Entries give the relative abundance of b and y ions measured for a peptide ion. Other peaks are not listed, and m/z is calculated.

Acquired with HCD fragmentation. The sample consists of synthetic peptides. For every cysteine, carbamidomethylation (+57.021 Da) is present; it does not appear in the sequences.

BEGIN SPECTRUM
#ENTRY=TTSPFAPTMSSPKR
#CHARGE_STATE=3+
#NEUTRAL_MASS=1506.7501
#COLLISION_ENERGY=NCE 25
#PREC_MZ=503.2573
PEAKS
175.119 → 6 y1
203.103 → 27 b2
244.153 → 1 y4++
290.135 → 2 b3
400.267 → 3 y3
452.239 → 32 y8++
487.299 → 3 y4
487.758 → 33 y9++
561.292 → 25 y10++
574.331 → 11 y5
609.819 → 100 y11++
653.335 → 89 y12++
703.858 → 3 y13++
705.371 → 3 y6
806.419 → 4 y7
903.472 → 43 y8
974.509 → 10 y9
1121.577 → 4 y10
END SPECTRUM

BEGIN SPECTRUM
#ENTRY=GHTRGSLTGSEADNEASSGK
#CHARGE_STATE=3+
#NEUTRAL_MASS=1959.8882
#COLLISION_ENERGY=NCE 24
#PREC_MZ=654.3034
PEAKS
195.088 → 12 b2
204.134 → 11 y2
291.166 → 13 y3
355.191 → 18 b7++
378.198 → 16 y4
405.714 → 27 b8++
434.225 → 18 b9++
439.696 → 13 y9++
449.235 → 16 y5
477.741 → 41 b10++
542.263 → 100 b11++
547.733 → 15 y11++
577.781 → 61 b12++
578.278 → 43 y6
626.768 → 17 y13++
635.295 → 34 b13++
692.316 → 34 b14++
692.321 → 34 y7
709.374 → 11 b7
756.837 → 17 b15++
792.356 → 24 b16++
807.348 → 54 y8
810.422 → 12 b8
867.443 → 10 b9
878.385 → 67 y9
879.388 → 36 b18++
883.911 → 19 y18++
954.475 → 10 b10
1007.428 → 19 y10
1094.460 → 10 y11
1151.481 → 14 y12
END SPECTRUM

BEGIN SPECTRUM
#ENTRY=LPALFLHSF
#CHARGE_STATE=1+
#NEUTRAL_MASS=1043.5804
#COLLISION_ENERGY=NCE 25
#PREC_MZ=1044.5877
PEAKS
390.177 → 57 y3
503.261 → 27 y4
542.334 → 33 b5
650.330 → 24 y5
655.418 → 48 b6
763.414 → 26 y6
792.477 → 100 b7
834.451 → 11 y7
879.509 → 57 b8
931.504 → 20 y8
END SPECTRUM

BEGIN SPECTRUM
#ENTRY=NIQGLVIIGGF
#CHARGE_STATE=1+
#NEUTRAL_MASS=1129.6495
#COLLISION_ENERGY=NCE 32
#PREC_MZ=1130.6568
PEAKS
166.086 → 8 y1
223.108 → 8 y2
228.134 → 41 b2
280.129 → 7 y3
356.193 → 30 b3
393.213 → 14 y4
413.214 → 100 b4
506.297 → 4 y5
526.298 → 82 b5
625.367 → 68 b6
738.451 → 25 b7
851.535 → 4 b8
END SPECTRUM

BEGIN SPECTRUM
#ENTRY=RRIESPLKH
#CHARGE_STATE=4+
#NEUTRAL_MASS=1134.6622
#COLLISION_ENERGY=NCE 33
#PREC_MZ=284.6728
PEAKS
156.077 → 100 y1
157.108 → 18 b2++
213.650 → 7 b3++
247.658 → 1 y4++
278.172 → 73 b4++
284.172 → 8 y2
313.210 → 3 b2
321.688 → 26 b5++
370.214 → 1 b6++
397.256 → 2 y3
426.294 → 1 b3
494.309 → 1 y4
555.336 → 6 b4
END SPECTRUM

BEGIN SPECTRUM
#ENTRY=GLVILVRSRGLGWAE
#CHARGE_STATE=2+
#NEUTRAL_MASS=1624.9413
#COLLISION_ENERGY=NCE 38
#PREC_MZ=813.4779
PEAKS
148.060 → 30 y1
171.113 → 51 b2
219.098 → 20 y2
270.181 → 100 b3
383.265 → 27 b4
462.198 → 4 y4
496.349 → 8 b5
497.830 → 9 b9++
516.273 → 4 y9++
611.393 → 5 b12++
678.891 → 7 y12++
704.433 → 5 b13++
728.425 → 4 y13++
739.951 → 17 b14++
751.519 → 5 b7
788.405 → 5 y7
875.437 → 18 y8
1031.538 → 4 y9
1243.691 → 6 y11
END SPECTRUM

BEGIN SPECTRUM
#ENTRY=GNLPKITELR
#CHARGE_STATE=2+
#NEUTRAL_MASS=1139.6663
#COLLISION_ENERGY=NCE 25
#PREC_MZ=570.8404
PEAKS
172.072 → 34 b2
175.119 → 6 y1
285.156 → 19 b3
288.203 → 53 y2
380.240 → 2 y6++
382.208 → 2 b4
417.246 → 2 y3
428.766 → 100 y7++
485.308 → 27 y8++
518.293 → 15 y4
542.330 → 5 y9++
623.388 → 6 b6
631.377 → 18 y5
724.435 → 1 b7
759.472 → 7 y6
853.478 → 31 b8
856.525 → 93 y7
966.562 → 2 b9
969.609 → 2 y8
END SPECTRUM

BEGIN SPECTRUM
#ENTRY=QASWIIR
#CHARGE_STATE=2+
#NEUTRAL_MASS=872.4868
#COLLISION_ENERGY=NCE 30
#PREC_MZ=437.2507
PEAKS
175.119 → 42 y1
200.103 → 10 b2
287.135 → 2 b3
288.203 → 63 y2
294.187 → 3 y4++
337.703 → 2 y5++
401.287 → 100 y3
587.366 → 35 y4
674.398 → 89 y5
745.436 → 18 y6
END SPECTRUM